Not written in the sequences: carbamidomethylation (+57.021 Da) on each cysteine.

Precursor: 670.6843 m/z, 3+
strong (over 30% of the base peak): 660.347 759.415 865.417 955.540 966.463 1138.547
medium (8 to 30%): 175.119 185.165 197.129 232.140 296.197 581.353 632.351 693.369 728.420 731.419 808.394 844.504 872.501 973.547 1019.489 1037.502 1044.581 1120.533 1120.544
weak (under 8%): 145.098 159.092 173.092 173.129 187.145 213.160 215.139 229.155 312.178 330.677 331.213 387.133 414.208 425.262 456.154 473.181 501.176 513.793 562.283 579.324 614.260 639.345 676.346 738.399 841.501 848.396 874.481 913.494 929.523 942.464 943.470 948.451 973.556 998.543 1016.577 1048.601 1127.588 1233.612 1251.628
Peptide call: RGEAFVVITATGDNTFVGR - 99%
Theoretical neutral mass: 2009.0330 Da | Mass error: -1.0 ppm | Bond coverage: 13 of 18 | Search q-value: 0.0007 | Source protein: Plasma membrane ATPase (SMACR_02399, A0A8S8ZI81) | Residues: 255-273
Peak labels:
145.098  internal TA-CO
173.092  internal TA
175.119  y1
185.165  internal VI-CO
187.145  internal IT-CO
197.129  internal IT-H2O
213.160  internal VI
215.139  internal IT
232.140  y2
330.677  b6²⁺
331.213  y3
414.208  b4
513.793  b10-H2O²⁺
579.324  y5
632.351  a6
660.347  b6
676.346  y6-NH3
693.369  y6
731.419  a7
759.415  b7
808.394  y7
844.504  a8
848.396  y8-NH3
865.417  y8
872.501  b8
948.451  y9-H2O
955.540  b9-H2O
966.463  y9
973.547  b9
1019.489  y10-H2O
1037.502  y10
1044.581  b10
1120.533  y11-H2O
1138.547  y11
1233.612  y12-H2O
1251.628  y12

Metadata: This one is from Sordaria macrospora. Recorded for this sample: material: mycelium; medium: biomalt maize medium (BMM), liquid; time: 3 days growth; extract: anti-TagRFP-T pulldown, in-gel tryptic digest. The peptides result from digestion with trypsin. Which instrument? Q Exactive HF. The peak lists were processed by MaxQuant, which moves fragments of known charge to their 1+ m/z.